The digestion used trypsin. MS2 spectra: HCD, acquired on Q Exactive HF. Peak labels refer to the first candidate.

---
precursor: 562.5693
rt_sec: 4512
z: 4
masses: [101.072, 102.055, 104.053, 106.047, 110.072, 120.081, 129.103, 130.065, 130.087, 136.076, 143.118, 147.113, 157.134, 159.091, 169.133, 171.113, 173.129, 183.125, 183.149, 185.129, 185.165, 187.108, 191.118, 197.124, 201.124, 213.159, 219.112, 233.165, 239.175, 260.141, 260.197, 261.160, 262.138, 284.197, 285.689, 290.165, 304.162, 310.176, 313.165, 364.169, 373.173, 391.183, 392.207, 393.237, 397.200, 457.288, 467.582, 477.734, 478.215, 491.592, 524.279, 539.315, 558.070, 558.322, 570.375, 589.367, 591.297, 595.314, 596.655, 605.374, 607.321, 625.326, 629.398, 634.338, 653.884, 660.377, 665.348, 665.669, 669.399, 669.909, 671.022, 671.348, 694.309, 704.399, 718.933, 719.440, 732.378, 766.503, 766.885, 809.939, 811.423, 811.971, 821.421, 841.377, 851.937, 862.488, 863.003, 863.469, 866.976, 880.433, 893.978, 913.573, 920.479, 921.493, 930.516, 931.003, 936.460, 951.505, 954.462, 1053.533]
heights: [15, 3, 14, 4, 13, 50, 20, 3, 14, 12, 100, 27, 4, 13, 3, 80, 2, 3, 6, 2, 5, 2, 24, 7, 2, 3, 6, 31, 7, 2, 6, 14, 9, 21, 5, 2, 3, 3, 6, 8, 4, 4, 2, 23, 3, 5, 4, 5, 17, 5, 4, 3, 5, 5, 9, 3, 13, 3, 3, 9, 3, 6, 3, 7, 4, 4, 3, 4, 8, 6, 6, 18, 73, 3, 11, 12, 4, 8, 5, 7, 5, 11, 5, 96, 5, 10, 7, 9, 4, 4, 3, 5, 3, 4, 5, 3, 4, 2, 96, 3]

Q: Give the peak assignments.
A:
- 147.113: y1
- 260.197: y2
- 629.398: y5
- 605.374: y10^2
- 669.399: y11^2
- 718.933: y12^2
- 811.971: y13^2
- 862.488: y14^2
- 393.237: b3
- 197.124: b3^2
- 524.279: b4
- 625.326: b5
- 313.165: b5^2
- 304.162: b7^3
- 809.939: b13^2
- 930.516: b15^2
- 129.103: y1-H2O
- 130.087: y1-NH3
- 120.081: b2-NH3^2
- 607.321: b5-H2O
- 397.200: b6-H2O^2
- 921.493: b15-H2O^2
- 558.070: p-H2O^4
- 101.072: Imm-Q
- 104.053: Imm-M
- 110.072: Imm-H
- 159.091: Imm-W
- 558.322: p-H2O^4 13C
- 719.440: y12^2 13C

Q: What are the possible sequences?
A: RVHMTWVQPRVLDLQQIK (confidence 0.99)
Probable co-eluting peptide: AVLFCLSEDK, 2+, precursor 562.79. Ions: b2 171.113, y2 262.138, b3 284.197, y3 391.183, y4 478.215, y5 591.297, y6 694.309, y7 841.377, y8 954.462, y9 1053.533